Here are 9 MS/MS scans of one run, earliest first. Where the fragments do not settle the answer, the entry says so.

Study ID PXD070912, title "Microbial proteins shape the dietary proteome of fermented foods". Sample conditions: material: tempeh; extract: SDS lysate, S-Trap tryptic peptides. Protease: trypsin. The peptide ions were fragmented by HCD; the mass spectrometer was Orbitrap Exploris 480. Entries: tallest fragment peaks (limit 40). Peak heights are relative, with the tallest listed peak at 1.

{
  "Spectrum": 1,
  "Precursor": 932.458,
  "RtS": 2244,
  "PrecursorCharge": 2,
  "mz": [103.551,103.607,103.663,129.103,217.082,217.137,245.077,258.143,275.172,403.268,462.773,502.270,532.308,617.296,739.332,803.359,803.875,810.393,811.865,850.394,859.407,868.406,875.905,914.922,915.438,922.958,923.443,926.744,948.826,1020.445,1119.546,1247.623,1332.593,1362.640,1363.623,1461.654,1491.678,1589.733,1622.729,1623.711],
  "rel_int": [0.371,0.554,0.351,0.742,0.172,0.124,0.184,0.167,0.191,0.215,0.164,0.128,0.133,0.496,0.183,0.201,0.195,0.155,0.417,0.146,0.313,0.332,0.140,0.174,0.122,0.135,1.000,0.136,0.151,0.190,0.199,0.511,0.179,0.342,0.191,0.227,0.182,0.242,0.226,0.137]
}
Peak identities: y3 (403.268); y13(2+) (810.393); y14(2+) (875.905); b12 (1461.654); b14(2+) (859.407); y1-H2O (129.103); b14-H2O(2+) (850.394); a2 (217.137); parent-H2O(2+) (923.443)
Possible peptides:
1) IMEN(deam)QSEELEEKQKK (25%)
2) IMENQ(deam)SEELEEKQKK (15%)

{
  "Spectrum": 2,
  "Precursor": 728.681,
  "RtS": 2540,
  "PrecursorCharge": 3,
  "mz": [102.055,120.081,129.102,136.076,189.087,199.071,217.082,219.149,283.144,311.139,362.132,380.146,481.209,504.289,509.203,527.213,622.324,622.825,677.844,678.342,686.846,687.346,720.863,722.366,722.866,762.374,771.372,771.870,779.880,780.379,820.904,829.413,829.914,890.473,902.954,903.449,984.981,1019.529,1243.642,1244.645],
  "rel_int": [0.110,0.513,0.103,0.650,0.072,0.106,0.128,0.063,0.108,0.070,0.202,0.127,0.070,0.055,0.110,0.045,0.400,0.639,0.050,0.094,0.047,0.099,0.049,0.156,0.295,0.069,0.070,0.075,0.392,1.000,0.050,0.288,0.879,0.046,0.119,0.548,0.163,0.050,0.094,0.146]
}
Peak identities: y5 (504.289); y7 (762.374); y8 (890.473); y11 (1243.642); y11(2+) (622.324); y12(2+) (686.846); y13(2+) (722.366); y14(2+) (779.880); y15(2+) (829.413); y16(2+) (902.954); b2 (217.082); b3 (380.146); b4 (527.213); y12-H2O(2+) (677.844); y14-NH3(2+) (771.372); y15-NH3(2+) (820.904); b2-H2O (199.071); b3-H2O (362.132); b4-H2O (509.203); a1 (102.055); a2 (189.087); internal YF-CO (283.144); internal YF (311.139); Imm-F (120.081); Imm-Y (136.076); y14-NH3(2+) M+1 (771.870)
Possible peptides:
1) ESYFVDAQ(deam)PQQKEEGSKGR (55%)
2) ESYFVDAQPQQ(deam)KEEGSKGR (30%)
3) ESYFVDAQPQ(deam)QKEEGSKGR (15%)

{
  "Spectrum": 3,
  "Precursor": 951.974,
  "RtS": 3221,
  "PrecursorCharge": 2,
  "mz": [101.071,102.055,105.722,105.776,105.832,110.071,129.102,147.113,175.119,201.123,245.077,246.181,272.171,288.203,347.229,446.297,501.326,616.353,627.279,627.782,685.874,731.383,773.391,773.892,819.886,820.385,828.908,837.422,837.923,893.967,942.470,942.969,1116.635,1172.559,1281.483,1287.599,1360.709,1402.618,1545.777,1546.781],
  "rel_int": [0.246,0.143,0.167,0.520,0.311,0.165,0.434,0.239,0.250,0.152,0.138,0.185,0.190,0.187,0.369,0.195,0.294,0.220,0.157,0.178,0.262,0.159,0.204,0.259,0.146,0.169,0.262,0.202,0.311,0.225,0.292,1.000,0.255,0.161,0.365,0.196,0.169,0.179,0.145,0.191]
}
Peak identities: y1 (147.113); y2 (246.181); y3 (347.229); y4 (446.297); y11 (1116.635); y13 (1360.709); y15 (1546.781); y15(2+) (773.892); y16(2+) (837.923); y1-H2O (129.102); y16-H2O(2+) (828.908); b12-H2O(2+) (627.782); b16-H2O(2+) (819.886); b16-NH3(2+) (820.385); parent-H2O(2+) (942.470); parent-NH3(2+) (942.969); internal VT (201.123); internal EN(deam) (245.077); Imm-Q (101.071); Imm-E (102.055)
Possible peptides:
1) NLQGEN(deam)EGEDKGAIVTVK via the M+1 peak (50%)
2) N(deam)LQGEN(deam)EGEDKGAIVTVK (35%)
3) N(deam)LQGENEGEDKGAIVTVK via the M+1 peak (5%)

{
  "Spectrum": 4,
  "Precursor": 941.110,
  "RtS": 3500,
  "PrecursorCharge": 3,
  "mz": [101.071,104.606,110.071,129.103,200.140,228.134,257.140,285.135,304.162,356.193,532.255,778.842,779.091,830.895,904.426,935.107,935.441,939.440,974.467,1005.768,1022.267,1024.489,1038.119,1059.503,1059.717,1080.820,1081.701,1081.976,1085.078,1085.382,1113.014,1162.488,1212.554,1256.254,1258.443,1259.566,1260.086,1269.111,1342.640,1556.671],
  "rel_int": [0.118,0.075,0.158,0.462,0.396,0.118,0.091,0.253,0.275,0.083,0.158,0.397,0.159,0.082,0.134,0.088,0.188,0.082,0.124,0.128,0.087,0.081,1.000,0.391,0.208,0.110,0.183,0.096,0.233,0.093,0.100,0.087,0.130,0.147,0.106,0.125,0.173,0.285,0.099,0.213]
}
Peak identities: y2 (304.162); y14(2+) (830.895); y19(2+) (1113.014); y21(2+) (1212.554); y22(2+) (1269.111); y23(2+) (1342.640); b2 (285.135); b17(2+) (974.467); b22(2+) (1259.566); y22-H2O(2+) (1260.086); a2 (257.140); parent-H2O(3+) (935.107); parent-NH3(3+) (935.441); Imm-Q (101.071); Imm-H (110.071)
Possible peptides:
1) HFLAQSFNTN(deam)EDTAEKLRSPDDER (70%)
2) HFLAQSFN(deam)TNEDTAEKLRSPDDER (15%)

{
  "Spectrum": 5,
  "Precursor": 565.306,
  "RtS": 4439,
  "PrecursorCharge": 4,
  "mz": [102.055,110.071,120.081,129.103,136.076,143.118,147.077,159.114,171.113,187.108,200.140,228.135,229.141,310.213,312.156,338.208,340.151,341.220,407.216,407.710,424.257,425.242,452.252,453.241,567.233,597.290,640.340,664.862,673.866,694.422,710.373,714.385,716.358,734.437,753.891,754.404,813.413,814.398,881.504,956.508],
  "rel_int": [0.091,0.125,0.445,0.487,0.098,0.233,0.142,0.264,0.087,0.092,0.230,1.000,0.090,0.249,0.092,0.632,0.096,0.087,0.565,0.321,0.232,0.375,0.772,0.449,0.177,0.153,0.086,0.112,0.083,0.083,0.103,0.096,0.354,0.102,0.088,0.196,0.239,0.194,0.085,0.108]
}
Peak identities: y6 (716.358); y7 (813.413); y7(2+) (407.216); y18(3+) (710.373); y1-H2O (129.103); b11-NH3(2+) (664.862); b12-NH3(2+) (714.385); internal LVP (310.213); Imm-E (102.055); Imm-F (120.081)
Possible peptides:
1) QIKNN(deam)NPFKFLVPPQESQK via the M+1 peak (30%)
2) Q(deam)IKNNNPFKFLVPPQESQK via the M+1 peak (5%)

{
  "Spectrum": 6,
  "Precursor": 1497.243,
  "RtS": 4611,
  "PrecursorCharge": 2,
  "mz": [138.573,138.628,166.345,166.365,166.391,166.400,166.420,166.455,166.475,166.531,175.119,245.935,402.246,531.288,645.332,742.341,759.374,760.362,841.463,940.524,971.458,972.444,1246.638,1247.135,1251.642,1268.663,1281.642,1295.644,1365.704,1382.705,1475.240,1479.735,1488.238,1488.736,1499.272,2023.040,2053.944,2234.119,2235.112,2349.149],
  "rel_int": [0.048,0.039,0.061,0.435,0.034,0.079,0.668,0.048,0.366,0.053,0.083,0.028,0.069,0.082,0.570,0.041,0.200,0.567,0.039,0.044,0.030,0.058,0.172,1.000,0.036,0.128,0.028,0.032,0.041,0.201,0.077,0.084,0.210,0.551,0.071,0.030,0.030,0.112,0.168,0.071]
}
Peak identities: y1 (175.119); y3 (402.246); y4 (531.288); y5 (645.332); y6 (760.362); y8 (972.444); y18 (2053.944); y22(2+) (1247.135); b8 (841.463); b9 (940.524); b21 (2234.119); b22 (2349.149); y6-H2O (742.341); y23-H2O(2+) (1295.644); b14-H2O (1365.704); parent-H2O(2+) (1488.238); parent-NH3(2+) (1488.736); b21 M+1 (2235.112)
Possible peptides:
1) LQSGDALRVPSGTTYYVVNPDN(deam)NENLR (85%)
Molecular formula: C128H201N37O46; Residues whose order the peaks leave open: L1-D5, A6-R8, P10-N19, P20-D21, N25-L26

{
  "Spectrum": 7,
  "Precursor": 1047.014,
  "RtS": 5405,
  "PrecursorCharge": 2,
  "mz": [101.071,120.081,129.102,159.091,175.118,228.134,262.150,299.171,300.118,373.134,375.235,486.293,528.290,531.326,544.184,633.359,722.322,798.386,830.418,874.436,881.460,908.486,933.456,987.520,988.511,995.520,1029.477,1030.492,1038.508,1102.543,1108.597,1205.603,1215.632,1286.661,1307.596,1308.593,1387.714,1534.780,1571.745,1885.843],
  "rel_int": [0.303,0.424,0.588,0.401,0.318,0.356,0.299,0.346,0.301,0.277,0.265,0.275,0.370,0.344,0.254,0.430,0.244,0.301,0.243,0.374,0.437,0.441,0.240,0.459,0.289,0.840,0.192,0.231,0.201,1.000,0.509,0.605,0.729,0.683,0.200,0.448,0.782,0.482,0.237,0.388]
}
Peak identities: nothing assigned
Possible peptides: not identified

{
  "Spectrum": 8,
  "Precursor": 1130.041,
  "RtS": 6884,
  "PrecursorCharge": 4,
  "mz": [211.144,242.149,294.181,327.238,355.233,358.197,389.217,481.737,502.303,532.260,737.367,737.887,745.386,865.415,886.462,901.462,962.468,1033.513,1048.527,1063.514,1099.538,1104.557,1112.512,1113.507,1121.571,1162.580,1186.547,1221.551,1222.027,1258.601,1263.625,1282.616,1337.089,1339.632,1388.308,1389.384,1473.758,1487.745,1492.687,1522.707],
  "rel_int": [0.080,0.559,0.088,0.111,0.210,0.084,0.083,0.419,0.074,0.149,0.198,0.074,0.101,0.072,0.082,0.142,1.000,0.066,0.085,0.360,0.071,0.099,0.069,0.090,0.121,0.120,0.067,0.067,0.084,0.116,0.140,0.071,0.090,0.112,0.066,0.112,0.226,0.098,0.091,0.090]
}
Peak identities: y7 (865.415); y8 (962.468); y8(2+) (481.737); y9 (1063.514); y9(2+) (532.260); y10 (1162.580); y11 (1263.625); y13 (1473.758); y36(3+) (1388.308); b3 (242.149); b4 (355.233); b5 (502.303); b8 (745.386); b27(2+) (1522.707); a4 (327.238); internal PL (211.144)
Possible peptides:
1) GALIFGDAPN(deam)NMQQFHNQDIFHDLAFTPLTVTPQGEYNVR (20%)
2) GALIFGDAPNNMQQFHN(deam)QDIFHDLAFTPLTVTPQGEYNVR (20%)
3) GALIFGDAPNN(deam)MQQFHNQDIFHDLAFTPLTVTPQGEYNVR (20%)
4) GALIFGDAPNNMQ(deam)QFHNQDIFHDLAFTPLTVTPQGEYNVR (5%)

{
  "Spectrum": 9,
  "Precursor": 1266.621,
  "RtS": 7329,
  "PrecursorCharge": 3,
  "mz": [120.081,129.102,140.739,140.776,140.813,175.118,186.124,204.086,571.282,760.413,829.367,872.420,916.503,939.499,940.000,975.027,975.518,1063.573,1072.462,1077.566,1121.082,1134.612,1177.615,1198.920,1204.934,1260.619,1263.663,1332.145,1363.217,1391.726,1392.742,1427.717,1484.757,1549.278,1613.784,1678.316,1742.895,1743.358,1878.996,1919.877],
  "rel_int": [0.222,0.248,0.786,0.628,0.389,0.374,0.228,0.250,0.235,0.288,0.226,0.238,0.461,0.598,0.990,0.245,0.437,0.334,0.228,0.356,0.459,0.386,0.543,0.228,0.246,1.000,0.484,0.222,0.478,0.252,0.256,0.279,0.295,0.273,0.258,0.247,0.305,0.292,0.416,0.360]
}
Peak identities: y1 (175.118); y12 (1392.742); y16 (1878.996); y16(2+) (940.000); y17(2+) (975.518); y19(2+) (1077.566); y20(2+) (1121.082); y21(2+) (1177.615); y25(2+) (1363.217); y26(2+) (1427.717); y27(2+) (1484.757); y28(2+) (1549.278); y29(2+) (1613.784); y30(2+) (1678.316); b2 (186.124); b5 (571.282); b7 (829.367); b9 (1072.462); parent-NH3(3+) (1260.619); Imm-F (120.081)
Possible peptides:
1) GKQQEEENEGSNILSGFAPEFLKEAFGVN(deam)MQIVR via the M+1 peak (85%)
Molecular formula: C166H258N44O56S; Residues whose order the peaks leave open: G1-K2, G10-I13, G16-F17, P19-L22, K23-V33